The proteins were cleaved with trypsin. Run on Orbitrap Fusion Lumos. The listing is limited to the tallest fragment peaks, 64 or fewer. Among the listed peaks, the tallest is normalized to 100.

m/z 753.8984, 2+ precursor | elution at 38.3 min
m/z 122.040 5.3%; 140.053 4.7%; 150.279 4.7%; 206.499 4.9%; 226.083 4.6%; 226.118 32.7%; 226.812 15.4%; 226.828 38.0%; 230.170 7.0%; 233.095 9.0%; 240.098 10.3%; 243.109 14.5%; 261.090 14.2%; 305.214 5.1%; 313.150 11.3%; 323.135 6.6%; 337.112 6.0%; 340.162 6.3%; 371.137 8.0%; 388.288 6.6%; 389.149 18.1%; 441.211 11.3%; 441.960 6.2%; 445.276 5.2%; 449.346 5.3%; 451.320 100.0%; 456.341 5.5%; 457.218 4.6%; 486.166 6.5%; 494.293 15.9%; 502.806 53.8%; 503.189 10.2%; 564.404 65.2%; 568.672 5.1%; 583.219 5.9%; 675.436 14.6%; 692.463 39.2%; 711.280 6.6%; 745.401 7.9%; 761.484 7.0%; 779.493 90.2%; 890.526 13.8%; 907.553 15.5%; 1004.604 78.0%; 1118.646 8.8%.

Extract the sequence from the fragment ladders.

The neutral mass of the precursor (m/z 753.8984, 2+) is 1505.782 Da.

y ions read from the C-terminal end; the starting point is water plus a proton (19.018):
y1 451.320: +432.302 = K(+304.21)
y2 564.404: +113.084 = L/I
y3 692.463: +128.059 = Q
y4 779.493: +87.030 = S
y5 907.553: +128.060 = Q
y6 1004.604: +97.051 = P
y7 1118.646: +114.042 = N
What is left from the last y ion to MH+: 388.14 = an unread stretch

Reading the b ions from the N-terminus, with a proton (1.007) as the start:
b2 261.090: +260.083 = tentatively E + M, order unknown
b3 389.149: +128.059 = Q
b4 503.189: +114.040 = N

These steps get as far as [gap 260.083]QNPQSQLK(+304.21), leaving the gaps open. I and L are not distinguished.

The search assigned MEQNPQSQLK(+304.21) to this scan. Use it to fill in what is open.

ME weighs 260.083, for the gap of 260.083.
The peptide's calculated mass is 1505.783 Da.

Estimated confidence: secure
Marked peaks:
451.320  y1
564.404  y2
692.463  y3
779.493  y4
907.553  y5
1004.604  y6
502.806  y6++
1118.646  y7
261.090  b2
389.149  b3
503.189  b4
675.436  y3-NH3
761.484  y4-H2O
890.526  y5-NH3
445.276  y5-H2O++
494.293  y6-NH3++
371.137  b3-H2O
486.166  b4-NH3
583.219  b5-NH3
711.280  b6-NH3
233.095  a2
226.118  internal PQ
243.109  internal QN
313.150  internal PQS
340.162  internal QNP
441.211  internal PQSQ
305.214  whole tag